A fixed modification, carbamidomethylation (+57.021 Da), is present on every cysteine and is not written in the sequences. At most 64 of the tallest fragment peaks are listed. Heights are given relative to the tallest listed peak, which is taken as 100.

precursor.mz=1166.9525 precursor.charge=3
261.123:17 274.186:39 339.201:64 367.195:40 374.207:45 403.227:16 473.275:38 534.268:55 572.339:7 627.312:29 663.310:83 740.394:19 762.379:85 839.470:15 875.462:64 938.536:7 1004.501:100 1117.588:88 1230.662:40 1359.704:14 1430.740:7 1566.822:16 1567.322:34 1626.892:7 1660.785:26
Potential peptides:
1. [-17.0265]-QVGVPYIVVFLNKADLVDDAELLELVEMEVR | 0.99
Modifications: cyclisation to pyroglutamate on the N-terminus
Formula: C160H256N36O49S
Precursor mass error: -0.3 ppm
Matched intensity: 100%
Cleavages seen: 18 of 30
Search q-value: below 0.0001
Observed mass: 3497.836 Da
Residues the ladder does not order: Q1-V4, P5-Y6, F10-D15, L16-V17, V30-R31
Interpreted peaks:
  274.19 y2
  403.23 y3
  534.27 y4
  663.31 y5
  762.38 y6
  875.46 y7
  1004.50 y8
  1117.59 y9
  1230.66 y10
  1359.70 y11
  1430.74 y12
  1660.79 y14
  1566.82 y27(2+)
  367.20 b4
  627.31 b6
  740.39 b7
  839.47 b8
  938.54 b9
  1626.89 b15
  339.20 a4
  261.12 PY internal
  374.21 PYI internal
  473.28 VPYI internal
  572.34 PYIVV internal
  1567.32 y27(2+)+i

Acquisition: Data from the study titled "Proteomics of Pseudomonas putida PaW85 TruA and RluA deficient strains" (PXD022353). organism=Pseudomonas putida KT2440. Sample details: strain: PaW85 (KT2440 isogenic); material: whole cells; genotype: wild type; medium: M9 glucose + casamino acids; time: mid-log phase. The digestion used trypsin. The data come from LTQ Orbitrap XL.